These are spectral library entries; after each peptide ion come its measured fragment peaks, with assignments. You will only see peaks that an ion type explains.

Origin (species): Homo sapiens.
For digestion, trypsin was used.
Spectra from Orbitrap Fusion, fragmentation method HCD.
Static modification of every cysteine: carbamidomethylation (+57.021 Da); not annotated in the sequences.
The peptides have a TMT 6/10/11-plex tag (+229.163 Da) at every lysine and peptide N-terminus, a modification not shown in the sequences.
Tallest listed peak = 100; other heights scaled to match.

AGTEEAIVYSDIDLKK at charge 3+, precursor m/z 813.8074
230.1702 (100) = whole tag
376.2757 (75) = y1+
423.8125 (44) = y3++
901.4824 (34) = b7+
537.8679 (32) = y5++
788.3968 (29) = b6+
136.0755 (23) = imm(Y)
1000.5553 (22) = b8+
807.7925 (19) = precursor-H2O+++
1365.6757 (18) = b11+
1439.8485 (12) = y8+
717.3585 (12) = b5+
1593.7825 (11) = b13+
720.9308 (11) = y8++ iso1
588.3191 (11) = b4+
1276.7841 (11) = y7+
846.6190 (10) = y3+
961.6461 (10) = y4+
1070.1003 (8) = y15++
638.8997 (7) = y7++
301.2076 (7) = b1+
720.4297 (7) = y8++
733.5331 (7) = y2+
Match confidence: 0.99

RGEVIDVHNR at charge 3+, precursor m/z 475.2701
450.2610 (100) = b6++
525.2893 (53) = y4+
640.3167 (52) = y5+
469.5960 (42) = precursor-NH3+++
286.6712 (36) = b3++
110.0713 (33) = imm(H)
899.5159 (31) = b6+
555.3089 (28) = b3-NH3+
654.3781 (27) = b4-NH3+
426.2210 (25) = y3+
175.1189 (25) = y1+
499.7955 (20) = b7++
753.4008 (18) = y6+
882.4893 (14) = b6-NH3+
998.5836 (13) = b7+
213.6141 (13) = y3++
469.2670 (12) = precursor-H2O+++
336.2052 (10) = b4++
289.1618 (10) = y2+
625.3463 (10) = b9++
852.4698 (9) = y7+
263.1481 (9) = y4++
671.4042 (9) = b4+
568.3251 (8) = b8++
272.1352 (8) = y2-NH3+
392.7477 (8) = b5++
554.3289 (6) = b3-H2O+
572.3358 (6) = b3+
508.2634 (6) = y4-NH3+
623.2906 (6) = y5-NH3+
409.1939 (6) = y3-NH3+
237.1348 (6) = internal VH
230.1701 (5) = whole tag
112.0870 (4) = imm(R-NH3)
193.6393 (4) = b1++
320.6614 (4) = y5++
252.1093 (4) = internal HN
222.1501 (3) = b2++
1038.5275 (3) = y9+
643.4106 (3) = a4+
158.0923 (3) = y1-NH3+
767.4620 (3) = b5-NH3+
377.2025 (3) = y6++
426.2618 (3) = b2-NH3+
736.3724 (2) = y6-NH3+
784.4932 (2) = b5+
981.5596 (2) = b7-NH3+
352.1604 (2) = internal DVH
351.1773 (2) = internal VHN
229.1187 (2) = internal EV
386.2714 (2) = b1+
Match confidence: 0.99

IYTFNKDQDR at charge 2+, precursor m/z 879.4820
870.9725 (100) = precursor-NH3++
230.1699 (72) = whole tag
418.2039 (57) = y3+
175.1188 (49) = y1+
1415.7103 (45) = y9+
1583.8334 (45) = b9+
343.2536 (43) = b1+
1340.7610 (41) = b7+
792.4259 (36) = b9++
870.4769 (31) = precursor-H2O++
315.2588 (30) = a1+
1252.6500 (16) = y8+
506.3163 (15) = b2+
1151.6000 (9) = y7+
670.8853 (9) = b7++
1398.6890 (9) = y9-NH3+
607.3654 (8) = b3+
890.4940 (8) = y5+
1004.5339 (7) = y6+
868.4785 (6) = b5+
533.2322 (5) = y4+
754.4339 (5) = b4+
987.4973 (5) = y6-NH3+
708.8622 (4) = y9++ iso1
783.9202 (4) = b9-NH3++
1235.6235 (4) = y8-NH3+
1225.7400 (4) = b6+
478.3217 (4) = a2+
1566.8068 (4) = b9-NH3+
401.1757 (4) = y3-NH3+
400.1929 (3) = y3-H2O+
708.3605 (3) = y9++
734.9142 (3) = b8++
Match confidence: 0.99

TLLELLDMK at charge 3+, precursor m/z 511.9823
686.4290 (100) = b4+
622.3434 (77) = y3+
799.5132 (51) = b5+
376.2753 (47) = y1+
507.3161 (44) = y2+
557.3857 (24) = b3+
444.3018 (16) = b2+
735.4288 (15) = y4+
230.1700 (12) = whole tag
1027.6245 (8) = b7+
658.4346 (6) = a4+
102.0551 (6) = imm(E)
604.3332 (5) = y3-H2O+
771.5176 (4) = a5+
331.2180 (4) = b1+
229.1183 (4) = internal LD
104.0529 (3) = imm(M)
199.1801 (3) = internal LL-CO
529.3898 (2) = a3+
912.5958 (2) = b6+
717.4182 (2) = y4-H2O+
781.4994 (2) = b5-H2O+
848.5059 (2) = y5+
342.2026 (2) = internal LLD
201.1229 (2) = internal LD-CO
227.1752 (2) = internal LL
254.1615 (1) = y2++
Match confidence: 0.99

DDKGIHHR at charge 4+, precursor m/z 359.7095
110.0713 (100) = imm(H)
437.7553 (52) = b4++
175.1190 (50) = y1+
230.1702 (49) = whole tag
312.1776 (49) = y2+
449.2367 (29) = y3+
460.2241 (29) = b2+
225.1221 (22) = y3++
345.1970 (21) = b1+
409.2448 (14) = b3++
494.2975 (9) = b5++
295.1511 (9) = y2-NH3+
275.1248 (8) = internal HH
156.5925 (7) = y2++
158.0922 (6) = y1-NH3+
415.2859 (5) = internal KG
294.1671 (5) = y2-H2O+
112.0870 (5) = imm(R-NH3)
432.2091 (4) = y3-NH3+
619.3423 (4) = y5+
247.1303 (3) = internal HH-CO
223.1553 (2) = internal IH-CO
157.1084 (2) = y1-H2O+
562.3220 (2) = y4+
530.3128 (2) = internal DKG
251.1505 (2) = internal IH
326.2046 (2) = y6+++
Match confidence: 0.99